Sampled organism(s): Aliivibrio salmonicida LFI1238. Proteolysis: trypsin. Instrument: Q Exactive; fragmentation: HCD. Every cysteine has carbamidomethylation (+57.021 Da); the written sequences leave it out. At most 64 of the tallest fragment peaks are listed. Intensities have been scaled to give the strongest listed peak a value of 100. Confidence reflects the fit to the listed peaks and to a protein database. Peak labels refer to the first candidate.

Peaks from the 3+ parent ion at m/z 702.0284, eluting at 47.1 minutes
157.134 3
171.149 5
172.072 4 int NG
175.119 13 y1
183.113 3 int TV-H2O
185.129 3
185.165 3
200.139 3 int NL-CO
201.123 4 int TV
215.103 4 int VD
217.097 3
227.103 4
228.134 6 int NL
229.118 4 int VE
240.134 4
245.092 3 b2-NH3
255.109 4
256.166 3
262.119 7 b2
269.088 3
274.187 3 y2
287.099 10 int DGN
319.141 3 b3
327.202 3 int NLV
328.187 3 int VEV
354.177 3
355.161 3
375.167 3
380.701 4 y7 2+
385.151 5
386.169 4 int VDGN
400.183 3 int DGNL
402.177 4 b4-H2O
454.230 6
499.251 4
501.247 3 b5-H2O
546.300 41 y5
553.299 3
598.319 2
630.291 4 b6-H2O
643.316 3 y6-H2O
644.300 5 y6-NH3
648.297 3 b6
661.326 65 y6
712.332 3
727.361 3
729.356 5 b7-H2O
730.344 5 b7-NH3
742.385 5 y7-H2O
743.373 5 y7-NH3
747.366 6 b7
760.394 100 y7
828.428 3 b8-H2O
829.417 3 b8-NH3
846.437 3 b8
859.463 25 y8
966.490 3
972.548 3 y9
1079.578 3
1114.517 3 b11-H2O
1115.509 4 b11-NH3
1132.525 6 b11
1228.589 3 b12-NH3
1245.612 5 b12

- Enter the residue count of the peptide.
  20 residues.

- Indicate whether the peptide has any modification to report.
  Yes. Present: deamidation on N15.

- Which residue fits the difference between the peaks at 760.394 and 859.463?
  The match is valine (V): gap 99.069, residue mass 99.068.

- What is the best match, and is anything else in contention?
  FNGTVEVVDGNLVVN(+0.98)GNTVR
Confidence in the match: secure
Lower-ranked matches: none found

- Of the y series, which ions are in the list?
  y1, y2, y5, y6, y7, y8 and y9.

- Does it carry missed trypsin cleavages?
  No.

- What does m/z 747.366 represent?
  The annotation at m/z 747.366 is b7, which stands for the first 7 residues (FNGTVEV), charge 1+.

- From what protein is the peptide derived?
  Glyceraldehyde-3-phosphate dehydrogenase (gap, B6ENP0), residues 54 to 73.